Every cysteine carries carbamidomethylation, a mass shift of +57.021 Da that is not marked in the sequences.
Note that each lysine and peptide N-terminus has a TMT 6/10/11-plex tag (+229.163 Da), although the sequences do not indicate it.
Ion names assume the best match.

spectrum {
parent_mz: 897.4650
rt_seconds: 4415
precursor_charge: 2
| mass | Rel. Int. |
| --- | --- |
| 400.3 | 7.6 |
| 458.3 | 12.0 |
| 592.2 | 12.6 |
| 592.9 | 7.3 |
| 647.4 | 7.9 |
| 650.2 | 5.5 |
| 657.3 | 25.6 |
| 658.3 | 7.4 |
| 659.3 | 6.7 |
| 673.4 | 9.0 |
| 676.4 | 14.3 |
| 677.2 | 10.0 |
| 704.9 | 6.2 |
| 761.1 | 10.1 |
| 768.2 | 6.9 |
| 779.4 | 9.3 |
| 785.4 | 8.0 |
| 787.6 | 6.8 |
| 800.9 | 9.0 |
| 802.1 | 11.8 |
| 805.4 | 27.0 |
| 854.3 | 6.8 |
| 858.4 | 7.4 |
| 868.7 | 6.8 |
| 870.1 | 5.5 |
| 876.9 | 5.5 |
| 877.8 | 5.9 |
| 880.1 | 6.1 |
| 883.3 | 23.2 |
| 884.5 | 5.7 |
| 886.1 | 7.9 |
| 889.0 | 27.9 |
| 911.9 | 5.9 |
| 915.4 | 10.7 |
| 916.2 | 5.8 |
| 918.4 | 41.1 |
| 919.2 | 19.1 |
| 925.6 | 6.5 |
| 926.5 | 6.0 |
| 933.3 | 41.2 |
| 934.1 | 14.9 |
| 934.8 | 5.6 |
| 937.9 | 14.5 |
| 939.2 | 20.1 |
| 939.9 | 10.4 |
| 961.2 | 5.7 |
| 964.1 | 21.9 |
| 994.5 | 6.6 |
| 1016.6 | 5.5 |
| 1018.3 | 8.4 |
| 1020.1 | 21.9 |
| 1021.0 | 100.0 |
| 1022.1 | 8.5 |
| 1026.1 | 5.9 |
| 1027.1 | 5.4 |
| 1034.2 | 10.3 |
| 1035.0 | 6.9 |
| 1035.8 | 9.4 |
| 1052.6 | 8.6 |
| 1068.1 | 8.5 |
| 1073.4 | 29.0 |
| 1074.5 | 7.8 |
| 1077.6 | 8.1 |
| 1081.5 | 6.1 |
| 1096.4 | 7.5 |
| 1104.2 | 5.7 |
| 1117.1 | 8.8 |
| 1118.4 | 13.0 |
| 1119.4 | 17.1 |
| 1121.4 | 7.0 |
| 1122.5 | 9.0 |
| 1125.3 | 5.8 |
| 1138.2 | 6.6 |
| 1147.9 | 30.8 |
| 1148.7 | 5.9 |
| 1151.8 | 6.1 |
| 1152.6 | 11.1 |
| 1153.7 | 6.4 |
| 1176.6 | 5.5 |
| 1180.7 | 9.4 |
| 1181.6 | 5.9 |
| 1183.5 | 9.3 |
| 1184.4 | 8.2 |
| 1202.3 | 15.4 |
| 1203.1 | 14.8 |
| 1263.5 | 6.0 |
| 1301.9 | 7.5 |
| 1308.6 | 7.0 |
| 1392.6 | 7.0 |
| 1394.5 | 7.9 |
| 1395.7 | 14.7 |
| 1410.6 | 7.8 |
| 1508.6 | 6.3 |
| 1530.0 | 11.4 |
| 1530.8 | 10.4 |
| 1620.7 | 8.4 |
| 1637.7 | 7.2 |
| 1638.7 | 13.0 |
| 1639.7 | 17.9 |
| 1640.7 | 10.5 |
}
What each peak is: {"676.4": "y6", "805.4": "y7 +E", "1121.4": "y10 +QST", "1394.5": "y13 +SGE", "400.3": "b2 +GI", "673.4": "b5 +SGE", "1118.4": "b9", "1392.6": "b12-NH3"}
Proposed peptide: GISGEQSTEGSFPLR
Confidence: 0.90
Monoisotopic mass: 1792.9158 Da
Share of listed intensity explained: 8%
Bond coverage: 4 of 14
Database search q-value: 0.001
Protein match: Latent-transforming growth factor beta-binding protein 1 (LTBP1, Q14766)
Position in protein: 319-333
Species: Homo sapiens
Observed mass: 1792.915 Da
Order taken from the database: G1-I2, S3-E5, Q6-T8, G10-R15

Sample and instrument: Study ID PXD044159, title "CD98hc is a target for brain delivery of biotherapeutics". Species sampled: Homo sapiens. Cleavage enzyme: trypsin. Instrument used: Orbitrap Fusion. Fragmentation used: CID. Fragment masses are of low resolution, good to about 0.5 m/z.